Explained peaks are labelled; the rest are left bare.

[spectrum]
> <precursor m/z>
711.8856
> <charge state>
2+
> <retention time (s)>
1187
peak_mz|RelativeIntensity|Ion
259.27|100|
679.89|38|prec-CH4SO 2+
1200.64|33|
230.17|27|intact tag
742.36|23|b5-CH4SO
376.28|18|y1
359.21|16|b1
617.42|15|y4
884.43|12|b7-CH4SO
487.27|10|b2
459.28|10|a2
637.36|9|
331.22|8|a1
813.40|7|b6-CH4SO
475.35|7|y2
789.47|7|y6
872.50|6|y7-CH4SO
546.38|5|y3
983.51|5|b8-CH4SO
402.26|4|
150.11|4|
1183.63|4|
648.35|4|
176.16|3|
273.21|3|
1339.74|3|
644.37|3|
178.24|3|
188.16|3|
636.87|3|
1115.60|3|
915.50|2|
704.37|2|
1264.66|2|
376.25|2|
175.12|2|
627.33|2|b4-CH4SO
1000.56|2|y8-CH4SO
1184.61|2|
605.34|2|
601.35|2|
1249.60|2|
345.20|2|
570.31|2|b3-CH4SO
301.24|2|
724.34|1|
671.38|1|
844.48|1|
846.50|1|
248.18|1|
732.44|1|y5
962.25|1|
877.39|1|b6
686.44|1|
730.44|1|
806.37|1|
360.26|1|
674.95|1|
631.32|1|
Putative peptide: (tmt)-EQM(ox)GDAAVK(tmt)
Conf.: 0.99
Alternatives: none close
Calculated mass: 1421.7590 Da | Precursor error: -1.7 ppm | Protein: Biotin carboxylase 1 (accC1, P49787) | Position in protein: 253-261

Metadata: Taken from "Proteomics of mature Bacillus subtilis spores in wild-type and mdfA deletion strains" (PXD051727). Source organism: Bacillus subtilis PY79. The sample: strain: PY79; material: mature spores; extract: high pH reversed-phase peptide fraction; fraction: 1. The protease here was trypsin. The experiment used Orbitrap Fusion as its mass spectrometer.